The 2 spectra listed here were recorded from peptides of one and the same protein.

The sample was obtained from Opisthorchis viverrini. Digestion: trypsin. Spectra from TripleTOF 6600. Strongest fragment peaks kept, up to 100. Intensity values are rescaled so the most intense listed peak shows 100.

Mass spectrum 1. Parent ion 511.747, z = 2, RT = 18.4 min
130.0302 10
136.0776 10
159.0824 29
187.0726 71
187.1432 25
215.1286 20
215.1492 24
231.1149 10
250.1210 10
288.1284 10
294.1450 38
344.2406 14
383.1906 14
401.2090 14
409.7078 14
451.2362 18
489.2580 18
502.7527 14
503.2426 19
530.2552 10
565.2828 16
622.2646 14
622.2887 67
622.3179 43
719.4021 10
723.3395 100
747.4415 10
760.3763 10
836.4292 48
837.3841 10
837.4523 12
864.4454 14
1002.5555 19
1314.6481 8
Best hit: GELTGNFER, 99%
Ion assignments:
723.3395: y(6)
187.0726: b(2)
622.2887: y(5)
836.4292: y(7)
159.0824: a(2)
503.2426: precursor-NH3 2+
451.2362: y(3)
565.2828: y(4)
409.7078: y(7)-H2O 2+
383.1906: b(4)-H2O
401.2090: b(4)
502.7527: precursor-H2O 2+

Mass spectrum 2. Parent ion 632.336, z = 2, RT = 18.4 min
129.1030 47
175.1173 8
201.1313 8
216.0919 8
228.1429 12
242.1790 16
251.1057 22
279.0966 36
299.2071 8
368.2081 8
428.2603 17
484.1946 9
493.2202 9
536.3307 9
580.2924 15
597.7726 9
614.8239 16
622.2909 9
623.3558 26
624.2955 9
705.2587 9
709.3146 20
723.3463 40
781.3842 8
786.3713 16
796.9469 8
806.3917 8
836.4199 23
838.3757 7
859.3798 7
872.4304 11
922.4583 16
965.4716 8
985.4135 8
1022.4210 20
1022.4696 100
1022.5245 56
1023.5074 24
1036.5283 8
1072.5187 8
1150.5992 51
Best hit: LKGELTGNFER, 99%
Ion assignments:
1022.4696: y(9)
1150.5992: y(10)
723.3463: y(6)
623.3558: precursor-H2O 2+
836.4199: y(7)
428.2603: b(4)
242.1790: b(2)
622.2909: y(5)
175.1173: y(1)
299.2071: b(3)
965.4716: y(8)
1072.5187: b(10)-NH3

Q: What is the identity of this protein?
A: Annexin (T265_08893, A0A074Z7L5).

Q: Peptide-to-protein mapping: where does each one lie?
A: LKGELTGNFER (79-89), GELTGNFER (81-89).

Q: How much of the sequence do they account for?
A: A total of 11 of 354 residues (3%).